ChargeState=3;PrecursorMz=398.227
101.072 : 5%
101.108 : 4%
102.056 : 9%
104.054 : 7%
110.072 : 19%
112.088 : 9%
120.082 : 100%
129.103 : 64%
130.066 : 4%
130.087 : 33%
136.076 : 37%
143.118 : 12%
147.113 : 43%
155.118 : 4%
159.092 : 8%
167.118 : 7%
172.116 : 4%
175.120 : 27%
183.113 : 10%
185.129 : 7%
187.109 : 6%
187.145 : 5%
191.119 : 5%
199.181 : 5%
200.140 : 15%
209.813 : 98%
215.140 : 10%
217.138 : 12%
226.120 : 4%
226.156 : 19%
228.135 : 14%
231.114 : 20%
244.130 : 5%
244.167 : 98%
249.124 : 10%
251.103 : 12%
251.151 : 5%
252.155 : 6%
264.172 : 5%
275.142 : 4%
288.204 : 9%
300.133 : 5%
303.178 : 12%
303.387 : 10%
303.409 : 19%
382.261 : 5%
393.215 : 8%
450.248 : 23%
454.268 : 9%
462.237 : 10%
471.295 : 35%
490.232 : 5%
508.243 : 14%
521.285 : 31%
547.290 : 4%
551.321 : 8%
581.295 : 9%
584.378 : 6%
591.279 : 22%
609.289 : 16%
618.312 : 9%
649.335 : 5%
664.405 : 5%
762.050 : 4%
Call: KYTDTINLPK - 99%
Modified residues: none | Elemental formula: C54H89N13O17 | Theoretical neutral mass: 1191.6499 Da | Bond coverage: 6 of 9 | Measured neutral mass: 1191.659 Da | Order not shown by the fragments: K1-T3, N7-L8
Explained peaks: 101.108 (a1), 129.103 (y1-H2O), 130.087 (y1-NH3), 136.076 (imm Y), 147.113 (y1), 226.156 (y2-H2O), 244.167 (y2), 264.172 (a2), 275.142 (b2-NH3), 393.215 (b3), 454.268 (y4-NH3), 471.295 (y4), 490.232 (b4-H2O), 508.243 (b4), 581.295 (a5), 584.378 (y5), 591.279 (b5-H2O), 609.289 (b5)

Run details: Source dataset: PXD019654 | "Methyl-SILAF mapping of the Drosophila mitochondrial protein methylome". Biological source: Drosophila melanogaster. Proteins were proteolysed with trypsin. Ion dissociation was performed by HCD.